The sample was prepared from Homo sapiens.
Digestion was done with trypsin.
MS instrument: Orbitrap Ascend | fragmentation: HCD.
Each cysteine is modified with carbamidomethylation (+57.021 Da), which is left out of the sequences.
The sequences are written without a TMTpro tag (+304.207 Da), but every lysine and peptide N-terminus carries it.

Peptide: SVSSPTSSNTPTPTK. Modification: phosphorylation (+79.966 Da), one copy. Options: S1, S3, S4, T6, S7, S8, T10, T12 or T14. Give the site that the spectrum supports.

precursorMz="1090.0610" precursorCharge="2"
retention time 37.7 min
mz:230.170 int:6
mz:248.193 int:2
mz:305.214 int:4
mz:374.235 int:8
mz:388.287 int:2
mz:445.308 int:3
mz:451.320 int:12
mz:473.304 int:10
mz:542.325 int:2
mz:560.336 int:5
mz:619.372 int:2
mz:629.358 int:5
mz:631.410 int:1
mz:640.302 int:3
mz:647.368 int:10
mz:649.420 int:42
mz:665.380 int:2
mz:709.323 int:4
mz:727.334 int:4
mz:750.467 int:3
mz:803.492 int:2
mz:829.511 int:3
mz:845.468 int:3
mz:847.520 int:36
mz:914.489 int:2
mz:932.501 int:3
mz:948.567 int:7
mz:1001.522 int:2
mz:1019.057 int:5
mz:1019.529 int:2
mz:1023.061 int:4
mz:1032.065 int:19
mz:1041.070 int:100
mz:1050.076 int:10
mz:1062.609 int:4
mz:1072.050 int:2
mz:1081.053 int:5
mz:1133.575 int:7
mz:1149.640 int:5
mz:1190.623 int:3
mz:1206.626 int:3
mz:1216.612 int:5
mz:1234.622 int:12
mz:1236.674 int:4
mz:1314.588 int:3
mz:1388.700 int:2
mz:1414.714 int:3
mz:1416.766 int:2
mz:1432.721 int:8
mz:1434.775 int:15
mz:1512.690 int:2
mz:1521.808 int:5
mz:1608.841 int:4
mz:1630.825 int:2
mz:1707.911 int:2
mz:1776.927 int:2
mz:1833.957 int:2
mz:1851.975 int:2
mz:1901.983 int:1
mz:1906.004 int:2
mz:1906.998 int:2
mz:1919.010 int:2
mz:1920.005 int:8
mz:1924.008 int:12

The location is S1: S(+79.97)VSSPTSSNTPTPTK. There is a fit between y13 at 1608.841 and y14 at 1707.911 and S1, and none between y13 at 1608.841 and y14 at 1707.911 and S3. Localization to S1 is in line with y12 at 1521.808, y13 at 1608.841 and y14 at 1707.911; localization to S4 is not. Compatible with y11 at 1434.775, y12 at 1521.808 and y13 at 1608.841: S1. Not compatible: T6.

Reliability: confident
Peaks accounted for:
- 451.320: y1
- 649.420: y3
- 750.467: y4
- 847.520: y5
- 948.567: y6
- 1062.609: y7
- 1149.640: y8
- 1236.674: y9
- 1434.775: y11
- 1521.808: y12
- 1608.841: y13
- 1707.911: y14
- 631.410: y3-H2O
- 829.511: y5-H2O
- 1416.766: y11-H2O
- 473.304: b2-H3PO4
- 560.336: b3-H3PO4
- 640.302: b3-H2O
- 647.368: b4-H3PO4
- 727.334: b4-H2O
- 845.468: b6-H3PO4
- 932.501: b7-H3PO4
- 1019.529: b8-H3PO4
- 1133.575: b9-H3PO4
- 1234.622: b10-H3PO4
- 1314.588: b10-H2O
- 1432.721: b12-H3PO4
- 1512.690: b12-H2O
- 1630.825: b14-H3PO4
- 1041.070: parent-H3PO4^2
- 1081.053: parent-H2O^2
- 305.214: intact tag